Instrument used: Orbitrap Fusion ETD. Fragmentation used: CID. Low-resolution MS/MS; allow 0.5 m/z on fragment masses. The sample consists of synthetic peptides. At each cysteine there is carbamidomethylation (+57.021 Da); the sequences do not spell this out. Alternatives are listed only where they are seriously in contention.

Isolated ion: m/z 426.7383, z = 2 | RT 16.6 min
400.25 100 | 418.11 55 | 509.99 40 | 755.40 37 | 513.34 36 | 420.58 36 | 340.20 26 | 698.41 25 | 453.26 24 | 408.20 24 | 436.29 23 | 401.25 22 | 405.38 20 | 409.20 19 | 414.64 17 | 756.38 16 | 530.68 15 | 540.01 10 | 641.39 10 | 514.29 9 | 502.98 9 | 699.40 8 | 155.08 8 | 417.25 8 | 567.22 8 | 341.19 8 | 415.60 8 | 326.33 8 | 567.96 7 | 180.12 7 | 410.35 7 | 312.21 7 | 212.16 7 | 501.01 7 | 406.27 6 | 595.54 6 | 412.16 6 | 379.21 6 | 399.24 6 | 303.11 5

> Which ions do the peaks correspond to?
[(303.11, "y3 +GAR"), (400.25, "y4 +P"), (513.34, "y5 +L"), (641.39, "y6 +Q"), (698.41, "y7 +G"), (755.40, "y8 +G"), (155.08, "b2 +PG"), (212.16, "b3 +G"), (340.20, "b4 +Q"), (453.26, "b5 +L"), (436.29, "b5-NH3"), (312.21, "a4"), (418.11, "precursor-H2O²⁺"), (401.25, "y4 iso1"), (514.29, "y5 iso1"), (699.40, "y7 iso1"), (756.38, "y8 iso1")]

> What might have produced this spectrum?
PGGQLPGAR, probability 0.99